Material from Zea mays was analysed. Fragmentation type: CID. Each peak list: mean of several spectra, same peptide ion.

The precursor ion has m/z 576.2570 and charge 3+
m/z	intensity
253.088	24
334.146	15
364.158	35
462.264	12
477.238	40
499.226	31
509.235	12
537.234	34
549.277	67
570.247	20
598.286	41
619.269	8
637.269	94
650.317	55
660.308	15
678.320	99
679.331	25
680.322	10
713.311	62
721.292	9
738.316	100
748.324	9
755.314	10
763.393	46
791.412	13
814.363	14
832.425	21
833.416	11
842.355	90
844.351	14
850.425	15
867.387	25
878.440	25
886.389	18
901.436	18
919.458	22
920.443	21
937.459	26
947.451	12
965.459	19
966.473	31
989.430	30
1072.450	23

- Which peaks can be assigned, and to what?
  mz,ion
364.158,y3
477.238,y4
637.269,y5
738.316,y6
253.088,b2
499.226,b4
598.286,b5
713.311,b6
842.355,b7
989.430,b8
721.292,y6-NH3
334.146,b3-H2O
1072.450,b9-H2O
814.363,a7
570.247,precursor-H2O³⁺

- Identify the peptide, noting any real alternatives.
  - DHVFVDEFTC[Carbamidomethyl]IGC[Carbamidomethyl]K: 99%

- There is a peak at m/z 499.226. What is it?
  The peak at m/z 499.226 is b4: the first 4 residues (DHVF), charge 1+.

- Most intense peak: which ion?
  That peak, m/z 738.316, is y6: the last 6 residues (TCIGCK), charge 1+.

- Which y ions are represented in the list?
  y3, y4, y5 and y6.